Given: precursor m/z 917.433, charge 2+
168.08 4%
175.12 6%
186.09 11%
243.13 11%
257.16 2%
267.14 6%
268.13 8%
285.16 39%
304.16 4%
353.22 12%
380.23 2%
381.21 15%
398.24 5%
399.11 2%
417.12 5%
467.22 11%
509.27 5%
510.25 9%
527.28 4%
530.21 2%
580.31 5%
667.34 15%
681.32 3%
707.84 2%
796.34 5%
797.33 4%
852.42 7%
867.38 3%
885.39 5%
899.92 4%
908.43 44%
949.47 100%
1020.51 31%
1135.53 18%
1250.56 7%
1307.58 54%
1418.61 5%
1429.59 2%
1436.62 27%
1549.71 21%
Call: QGVLEGDDAPGQSLYER
How sure: confident
Calculated monoisotopic mass: 1832.8541 Da
Share of listed intensity explained: 95%
Bonds covered: 14 of 16
Protein's organism: Homo sapiens
Observed mass: 1832.851 Da
Order taken from the database: Q1-G2, G11-Q12
Fragment assignments: 949.47 [y8], 1307.58 [y12], 908.43 [p-H2O(2+)], 285.16 [b3], 1020.51 [y9], 1436.62 [y13], 1549.71 [y14], 1135.53 [y10], 667.34 [y5], 381.21 [b4-NH3], 467.22 [y3], 243.13 [internal-LE], 186.09 [b2], 510.25 [b5-NH3], 268.13 [b3-NH3], 1250.56 [y11], 852.42 [y7], 267.14 [b3-H2O], 175.12 [y1], 885.39 [b9], 580.31 [y4], 509.27 [b5-H2O], 1418.61 [y13-H2O], 417.12 [internal-EGDD], 796.34 [b8-H2O], 398.24 [b4], 527.28 [b5], 168.08 [b2-H2O], 797.33 [b8-NH3], 304.16 [y2], 681.32 [b7-H2O], 867.38 [b9-H2O], 380.23 [b4-H2O], 257.16 [a3]

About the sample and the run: Taxonomy: Homo sapiens. The method of fragmentation was HCD.